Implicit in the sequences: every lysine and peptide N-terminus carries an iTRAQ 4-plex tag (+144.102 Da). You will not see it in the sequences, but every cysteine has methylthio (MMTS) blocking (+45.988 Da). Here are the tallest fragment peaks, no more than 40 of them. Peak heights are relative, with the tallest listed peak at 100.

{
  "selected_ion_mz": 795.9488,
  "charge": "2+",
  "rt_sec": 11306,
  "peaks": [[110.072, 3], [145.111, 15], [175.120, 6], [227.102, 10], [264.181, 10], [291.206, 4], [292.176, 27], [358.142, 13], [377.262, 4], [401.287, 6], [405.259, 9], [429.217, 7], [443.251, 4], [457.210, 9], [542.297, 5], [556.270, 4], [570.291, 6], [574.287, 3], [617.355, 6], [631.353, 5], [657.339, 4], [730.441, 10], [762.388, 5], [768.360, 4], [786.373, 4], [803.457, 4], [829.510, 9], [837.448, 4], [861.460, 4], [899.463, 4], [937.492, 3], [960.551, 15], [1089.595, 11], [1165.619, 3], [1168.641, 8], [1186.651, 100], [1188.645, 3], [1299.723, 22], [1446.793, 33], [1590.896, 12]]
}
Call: FLPEMVLSEILR (prob. 0.99)
Elemental formula: C71[13C]3H123N16[15N]O19S
Calculated mass: 1589.8973 Da
Precursor error: -8.9 ppm
Intensity explained: 74%
Protein: Aspartate--tRNA(Asp/Asn) ligase (aspS, B5EJL3)
Protein positions: 373-384
Taxon: Acidithiobacillus ferrooxidans
Observed mass: 1589.883 Da
Peak identities:
- y1, 175.120
- internal PE, 227.102
- a1, 264.181
- b1, 292.176
- internal PEM, 358.142
- a2, 377.262
- y3, 401.287
- b2, 405.259
- internal PEMV, 457.210
- internal PEMVL, 570.291
- y5, 617.355
- b4, 631.353
- y6, 730.441
- b5, 762.388
- y7, 829.510
- b6, 861.460
- y8, 960.551
- y9, 1089.595
- y10-18, 1168.641
- y10, 1186.651
- y11, 1299.723
- precursor, 1590.896

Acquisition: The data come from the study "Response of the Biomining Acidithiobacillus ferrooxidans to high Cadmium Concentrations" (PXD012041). Sample from Acidithiobacillus ferrooxidans ATCC 53993. Sample details: strain: ATCC 53993; material: cells; itraq mix: control (114), adapted to 100 mM CdSO4 (115), 60 min shock in 75 mM CdSO4 (116). Digest: trypsin. Note that the instrument was TripleTOF 5600.